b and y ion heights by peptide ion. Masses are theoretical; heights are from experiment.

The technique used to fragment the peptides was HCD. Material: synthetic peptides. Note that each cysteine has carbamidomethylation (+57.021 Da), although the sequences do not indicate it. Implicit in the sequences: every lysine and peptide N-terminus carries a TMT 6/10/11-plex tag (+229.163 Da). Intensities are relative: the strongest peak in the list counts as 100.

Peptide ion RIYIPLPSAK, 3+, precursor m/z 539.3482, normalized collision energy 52
[
- 193.639 | 100 (b1²⁺)
- 250.181 | 26 (b2²⁺)
- 316.202 | 3 (y4²⁺)
- 331.713 | 56 (b3²⁺)
- 376.276 | 57 (y1)
- 386.271 | 72 (b1)
- 388.255 | 10 (b4²⁺)
- 436.781 | 15 (b5²⁺)
- 447.313 | 45 (y2)
- 499.355 | 26 (b2)
- 534.345 | 76 (y3)
- 631.398 | 53 (y4)
- 662.419 | 48 (b3)
- 775.503 | 10 (b4)
- 872.556 | 2 (b5)
]

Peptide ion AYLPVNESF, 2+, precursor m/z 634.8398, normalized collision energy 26
[
- 166.086 | 21 (y1)
- 253.118 | 26 (y2)
- 464.271 | 10 (b2)
- 577.355 | 93 (b3)
- 674.407 | 5 (b4)
- 692.325 | 11 (y6)
- 773.476 | 100 (b5)
- 887.519 | 38 (b6)
- 1016.561 | 40 (b7)
- 1103.593 | 5 (b8)
]

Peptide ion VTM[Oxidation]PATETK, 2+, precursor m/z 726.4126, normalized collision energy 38
[
- 329.239 | 92 (b1)
- 376.276 | 40 (y1)
- 430.286 | 61 (b2)
- 438.255 | 7 (y6²⁺)
- 477.323 | 47 (y2)
- 577.322 | 23 (b3)
- 606.366 | 28 (y3)
- 707.414 | 30 (y4)
- 745.412 | 3 (b5)
- 778.451 | 10 (y5)
- 875.504 | 100 (y6)
- 975.502 | 3 (b7)
- 1076.550 | 2 (b8)
- 1123.587 | 8 (y8)
]